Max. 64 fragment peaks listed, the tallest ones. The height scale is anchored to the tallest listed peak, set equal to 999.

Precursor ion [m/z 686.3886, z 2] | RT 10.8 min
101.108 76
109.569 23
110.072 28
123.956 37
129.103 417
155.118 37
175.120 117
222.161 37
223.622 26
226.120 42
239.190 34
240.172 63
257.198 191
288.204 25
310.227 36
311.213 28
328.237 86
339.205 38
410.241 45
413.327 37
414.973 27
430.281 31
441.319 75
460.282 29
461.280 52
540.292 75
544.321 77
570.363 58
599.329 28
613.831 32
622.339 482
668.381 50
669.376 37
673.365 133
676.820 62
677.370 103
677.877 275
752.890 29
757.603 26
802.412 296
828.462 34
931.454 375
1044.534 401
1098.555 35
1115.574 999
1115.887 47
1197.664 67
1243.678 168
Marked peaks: y1 +R (175.120); y2 +L (288.204); y4 +AA (430.281); y5 +N (544.321); y6 +E (673.365); y7 +E (802.412); y8 +E (931.454); y9 +L (1044.534); y10 +A (1115.574); y11 +K (1243.678); y11++ (622.339); b2 +KK (257.198); b3 +A (328.237); b4 +L (441.319); b5 +E (570.363); b7 +EE (828.462); b11 (1197.664); b11++ (599.329); y10-NH3 (1098.555); y11-NH3++ (613.831); b2-H2O (239.190); b2-NH3 (240.172); b3-H2O (310.227); b3-NH3 (311.213); a1 (101.108); a4 (413.327); precursor-H2O++ (677.370); precursor-NH3++ (677.877)
Candidate peptides:
- KKALEEENAALR 99%
Formula: C58H102N18O20
Protein: Cell division protein ZapB (C3Y92_17990, A0A4P6HPK9)
Neutral mass: 1370.763 Da

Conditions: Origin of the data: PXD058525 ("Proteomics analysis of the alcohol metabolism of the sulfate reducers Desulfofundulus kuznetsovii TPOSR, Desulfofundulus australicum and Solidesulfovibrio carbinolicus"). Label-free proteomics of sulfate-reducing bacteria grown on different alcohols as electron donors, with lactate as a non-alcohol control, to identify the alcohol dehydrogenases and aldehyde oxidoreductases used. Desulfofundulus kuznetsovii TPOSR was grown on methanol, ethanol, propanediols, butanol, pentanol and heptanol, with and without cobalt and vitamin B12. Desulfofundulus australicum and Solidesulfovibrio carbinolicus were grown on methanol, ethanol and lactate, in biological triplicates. Recorded for this sample: material: cells; genotype: wild type; treatment: electron donor: methanol; dose: 20 mM; medium: sulfate basal medium with cobalt and vitamin B12; time: mid-exponential phase. Proteins were cut into peptides with trypsin. For these measurements the instrument was Orbitrap Exploris 480 and fragmentation was done by HCD.